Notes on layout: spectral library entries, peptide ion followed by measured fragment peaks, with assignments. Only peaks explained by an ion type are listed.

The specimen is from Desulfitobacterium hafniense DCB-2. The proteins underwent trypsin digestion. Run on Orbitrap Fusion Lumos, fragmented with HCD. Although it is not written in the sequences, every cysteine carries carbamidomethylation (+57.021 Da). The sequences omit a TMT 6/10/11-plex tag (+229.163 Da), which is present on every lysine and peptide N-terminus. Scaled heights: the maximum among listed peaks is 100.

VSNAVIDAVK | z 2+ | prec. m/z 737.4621
(202.084,6) = int. SN
(229.120,2) = int. ID
(230.172,100) = whole tag
(273.122,12) = int. SNA
(285.158,3) = int. NAV
(300.158,2) = int. IDA
(301.247,29) = a1
(329.242,30) = b1
(372.191,7) = int. SNAV
(376.280,45) = y1
(388.280,4) = a2
(399.228,2) = int. AVID
(416.275,16) = b2
(475.349,17) = y2
(502.324,8) = a3
(512.308,3) = b3-H2O
(530.319,34) = b3
(546.387,57) = y3
(573.362,23) = a4
(601.357,57) = b4
(661.415,24) = y4
(672.431,13) = a5
(683.399,2) = b5-NH3
(700.426,50) = b5
(728.458,3) = prec-H2O^2+
(728.951,7) = prec-NH3^2+
(774.500,24) = y5
(785.516,3) = a6
(813.511,18) = b6
(873.570,11) = y6
(911.514,4) = b7-NH3
(928.539,59) = b7
(944.607,7) = y7
(971.582,2) = a8
(999.577,22) = b8
(1058.652,5) = y8
(1070.651,2) = a9
(1098.647,10) = b9
(1127.673,2) = y9-H2O
(1145.684,18) = y9
Posterior probability: 99%

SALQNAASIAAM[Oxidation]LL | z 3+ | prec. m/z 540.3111
(101.072,13) = imm Q
(132.103,12) = y1
(143.082,4) = int. AA
(158.093,6) = int. NA-CO
(173.130,8) = int. SI-CO
(185.130,4) = int. AL
(186.089,5) = int. NA
(201.125,7) = int. SI
(219.081,15) = int. AM[Oxidation]
(230.172,8) = whole tag
(233.133,14) = int. M[Oxidation]L-CO
(243.110,9) = int. QN
(245.188,14) = y2
(254.152,9) = int. ASI-H2O
(256.167,6) = int. IAA
(261.129,8) = int. M[Oxidation]L
(272.163,11) = int. ASI
(290.119,21) = int. AAM[Oxidation]
(317.205,4) = b1
(332.165,7) = int. AM[Oxidation]L
(343.200,10) = int. AASI
(360.247,8) = a2
(388.242,77) = b2
(392.223,3) = y3
(403.203,8) = int. IAAM[Oxidation]
(473.332,12) = a3
(501.327,100) = b3
(601.392,8) = a4
(629.387,79) = b4
(743.430,32) = b5
(814.468,12) = b6
(885.504,12) = b7
(954.527,27) = b8-H2O
(972.537,15) = b8
Posterior probability: 99%

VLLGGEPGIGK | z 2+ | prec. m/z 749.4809
(155.083,2) = int. PG
(230.172,100) = whole tag
(301.246,25) = a1
(329.242,38) = b1
(376.279,21) = y1
(414.332,5) = a2
(433.301,23) = y2
(442.327,34) = b2
(527.418,3) = a3
(546.387,4) = y3
(555.412,14) = b3
(603.409,5) = y4
(612.434,8) = b4
(669.457,9) = b5
(700.462,64) = y5
(770.505,13) = a6
(798.500,23) = b6
(811.493,3) = y6-H2O
(829.507,3) = y6
(886.528,6) = y7
(925.541,2) = y8-H2O
(943.550,20) = y8
(952.576,6) = b8
(1037.664,3) = a9
(1056.635,11) = y9
(1065.659,3) = b9
(1169.720,10) = y10
Posterior probability: 99%

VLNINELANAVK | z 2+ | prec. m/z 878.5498
(228.136,8) = int. LN
(230.172,100) = whole tag
(244.095,5) = int. NE
(301.246,39) = a1
(329.241,59) = b1
(357.180,7) = int. INE
(376.279,55) = y1
(414.332,6) = a2
(442.327,35) = b2
(471.224,4) = int. NINE
(475.348,22) = y2
(528.375,11) = a3
(546.386,21) = y3
(556.371,70) = b3
(641.461,14) = a4
(643.403,4) = y4-NH3
(660.430,26) = y4
(669.456,25) = b4
(731.468,27) = y5
(755.504,4) = a5
(783.499,23) = b5
(844.552,17) = y6
(869.542,3) = prec-H2O^2+
(870.035,12) = prec-NH3^2+
(884.548,14) = a6
(895.516,5) = b6-NH3
(912.543,51) = b6
(955.586,4) = y7-H2O
(973.597,10) = y7
(997.633,6) = a7
(1025.628,29) = b7
(1070.615,5) = y8-NH3
(1087.640,25) = y8
(1096.665,21) = b8
(1182.715,3) = y9-H2O
(1200.724,10) = y9
(1210.709,22) = b9
(1281.747,18) = b10
(1297.743,4) = y10-NH3
(1314.769,10) = y10
(1380.816,7) = b11
(1410.825,4) = y11-NH3
(1427.853,12) = y11
Posterior probability: 99%